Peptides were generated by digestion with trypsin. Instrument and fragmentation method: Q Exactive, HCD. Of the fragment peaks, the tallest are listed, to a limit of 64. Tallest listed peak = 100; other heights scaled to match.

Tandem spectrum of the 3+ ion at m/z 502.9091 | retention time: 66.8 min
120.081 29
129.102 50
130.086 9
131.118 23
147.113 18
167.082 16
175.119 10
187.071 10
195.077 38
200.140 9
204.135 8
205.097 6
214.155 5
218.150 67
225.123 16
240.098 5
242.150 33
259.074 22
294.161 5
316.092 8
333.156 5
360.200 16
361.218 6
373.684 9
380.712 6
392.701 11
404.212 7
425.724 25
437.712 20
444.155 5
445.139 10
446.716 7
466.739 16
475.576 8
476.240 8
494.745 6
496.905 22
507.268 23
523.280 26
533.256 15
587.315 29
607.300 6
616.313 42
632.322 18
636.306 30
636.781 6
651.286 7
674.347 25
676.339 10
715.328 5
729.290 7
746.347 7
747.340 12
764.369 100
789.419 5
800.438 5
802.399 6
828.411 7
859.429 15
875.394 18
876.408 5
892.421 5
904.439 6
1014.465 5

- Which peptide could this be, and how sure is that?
  QM[+15.9949]GELGDKVEADAK
How sure: 0.99
Next best: none

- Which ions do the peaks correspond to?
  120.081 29 ?
129.102 50 y1-H2O
130.086 9 y1-NH3
131.118 23 ?
147.113 18 y1
167.082 16 ?
175.119 10 ?
187.071 10 ?
195.077 38 ?
200.140 9 y2-H2O
204.135 8 ?
205.097 6 ?
214.155 5 ?
218.150 67 y2
225.123 16 ?
240.098 5 ?
242.150 33 ?
259.074 22 b2-NH3
294.161 5 ?
316.092 8 b3-NH3
333.156 5 ?
360.200 16 ?
361.218 6 ?
373.684 9 ?
380.712 6 y7++
392.701 11 ?
404.212 7 y4
425.724 25 ?
437.712 20 ?
444.155 5 b4-H2O
445.139 10 b4-NH3
446.716 7 ?
466.739 16 y9++
475.576 8 ?
476.240 8 ?
494.745 6 ?
496.905 22 p-H2O+++
507.268 23 ?
523.280 26 y10++
533.256 15 y5
587.315 29 ?
607.300 6 y12-H2O++
616.313 42 y12++
632.322 18 y6
636.306 30 ?
636.781 6 b12-NH3++
651.286 7 ?
674.347 25 ?
676.339 10 ?
715.328 5 ?
729.290 7 b7-H2O
746.347 7 ?
747.340 12 ?
764.369 100 ?
789.419 5 ?
800.438 5 ?
802.399 6 ?
828.411 7 ?
859.429 15 ?
875.394 18 b8
876.408 5 ?
892.421 5 ?
904.439 6 ?
1014.465 5 ?

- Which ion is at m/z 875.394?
  The annotation at m/z 875.394 is b8, which stands for the first 8 residues (QMGELGDK), charge 1+.

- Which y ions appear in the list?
  y1, y2, y4, y5, y6, y7, y9, y10 and y12.

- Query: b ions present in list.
  b8.